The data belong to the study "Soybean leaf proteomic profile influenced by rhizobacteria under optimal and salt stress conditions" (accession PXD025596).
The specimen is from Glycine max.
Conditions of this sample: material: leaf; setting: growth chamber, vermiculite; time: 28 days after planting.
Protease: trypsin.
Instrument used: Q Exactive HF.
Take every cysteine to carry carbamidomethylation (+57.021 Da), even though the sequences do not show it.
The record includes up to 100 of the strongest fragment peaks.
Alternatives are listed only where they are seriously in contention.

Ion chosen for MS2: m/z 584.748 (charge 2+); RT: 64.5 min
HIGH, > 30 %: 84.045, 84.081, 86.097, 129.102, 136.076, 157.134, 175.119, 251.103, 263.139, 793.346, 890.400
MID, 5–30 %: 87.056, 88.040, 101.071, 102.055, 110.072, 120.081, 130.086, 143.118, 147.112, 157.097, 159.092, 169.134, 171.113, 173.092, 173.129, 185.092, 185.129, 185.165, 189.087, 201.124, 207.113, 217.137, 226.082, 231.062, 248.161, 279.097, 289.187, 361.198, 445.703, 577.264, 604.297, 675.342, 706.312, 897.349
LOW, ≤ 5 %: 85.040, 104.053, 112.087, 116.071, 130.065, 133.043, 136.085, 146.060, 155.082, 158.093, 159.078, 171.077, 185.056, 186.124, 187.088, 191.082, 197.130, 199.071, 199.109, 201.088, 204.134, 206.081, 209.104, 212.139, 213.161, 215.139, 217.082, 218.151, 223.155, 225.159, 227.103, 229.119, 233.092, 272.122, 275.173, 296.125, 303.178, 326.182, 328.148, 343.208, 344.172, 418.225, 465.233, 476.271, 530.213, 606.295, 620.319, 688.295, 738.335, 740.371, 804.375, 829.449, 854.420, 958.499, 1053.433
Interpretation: DYPSESEWR (confident)
PTMs: none; Explained intensity: 38%; Cleavages seen: 5 of 8
Explained peaks: [(175.12, "y1"), (361.20, "y2"), (706.31, "y5"), (793.35, "y6"), (890.40, "y7"), (445.70, "y7^2"), (279.10, "b2"), (158.09, "y1-NH3"), (344.17, "y2-NH3"), (88.04, "a1"), (251.10, "a2"), (84.05, "E-H2O immonium"), (102.06, "E immonium"), (112.09, "R-NH3 immonium"), (136.08, "Y immonium"), (159.09, "W immonium")]